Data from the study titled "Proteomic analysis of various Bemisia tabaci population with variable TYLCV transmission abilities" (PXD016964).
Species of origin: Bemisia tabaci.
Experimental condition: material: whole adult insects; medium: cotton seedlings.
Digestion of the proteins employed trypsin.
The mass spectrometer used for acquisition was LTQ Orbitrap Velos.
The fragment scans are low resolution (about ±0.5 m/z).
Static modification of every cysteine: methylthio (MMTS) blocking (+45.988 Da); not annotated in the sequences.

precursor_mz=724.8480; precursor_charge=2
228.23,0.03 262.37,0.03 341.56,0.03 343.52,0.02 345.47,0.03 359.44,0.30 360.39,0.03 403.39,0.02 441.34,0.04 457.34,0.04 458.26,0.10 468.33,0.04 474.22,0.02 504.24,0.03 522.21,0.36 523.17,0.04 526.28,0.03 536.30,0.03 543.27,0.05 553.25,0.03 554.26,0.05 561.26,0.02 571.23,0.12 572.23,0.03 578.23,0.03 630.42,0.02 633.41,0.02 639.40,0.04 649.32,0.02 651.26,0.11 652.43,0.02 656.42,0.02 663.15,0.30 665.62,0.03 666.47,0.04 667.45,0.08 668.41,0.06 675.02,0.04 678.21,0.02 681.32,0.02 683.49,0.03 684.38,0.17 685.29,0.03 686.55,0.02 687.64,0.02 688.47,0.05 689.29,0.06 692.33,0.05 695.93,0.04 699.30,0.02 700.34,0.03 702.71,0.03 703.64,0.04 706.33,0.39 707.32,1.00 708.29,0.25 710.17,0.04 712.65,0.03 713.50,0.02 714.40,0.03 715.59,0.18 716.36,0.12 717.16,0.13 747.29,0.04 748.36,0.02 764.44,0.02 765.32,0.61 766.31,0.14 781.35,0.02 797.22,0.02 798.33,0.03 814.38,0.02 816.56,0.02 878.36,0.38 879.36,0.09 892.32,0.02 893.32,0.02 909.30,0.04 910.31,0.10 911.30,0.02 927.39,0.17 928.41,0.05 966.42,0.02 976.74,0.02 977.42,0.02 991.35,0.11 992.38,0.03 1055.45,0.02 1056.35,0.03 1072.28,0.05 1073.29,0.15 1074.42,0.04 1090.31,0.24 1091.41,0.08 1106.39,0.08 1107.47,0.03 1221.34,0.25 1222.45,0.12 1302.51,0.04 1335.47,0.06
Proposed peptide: INDDLINEYPDK (confident)
Molecular formula: C63H97N15O24; Monoisotopic mass: 1447.6831 Da; Matched intensity: 43%; Bonds covered: 8 of 11; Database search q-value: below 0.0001; Source protein: Disks large 1 tumor suppressor protein (BEMITA_LOCUS1942, A0A9P0A353); Location: 334-345; Residues the ladder does not order: Y9-D11
Peak labels:
522.21,y4
651.26,y5
765.32,y6
878.36,y7
991.35,y8
1221.34,y10
1335.47,y11
228.23,b2
458.26,b4
571.23,b5
684.38,b6
798.33,b7
927.39,b8
1302.51,b11
504.24,y4-H2O
747.29,y6-H2O
553.25,b5-H2O
781.35,b7-NH3
909.30,b8-H2O
910.31,b8-NH3
543.27,a5
715.59,parent-H2O++
523.17,y4 isotope
572.23,b5 isotope
652.43,y5 isotope
685.29,b6 isotope
766.31,y6 isotope
879.36,y7 isotope
911.30,b8-NH3 isotope
928.41,b8 isotope
992.38,y8 isotope
1222.45,y10 isotope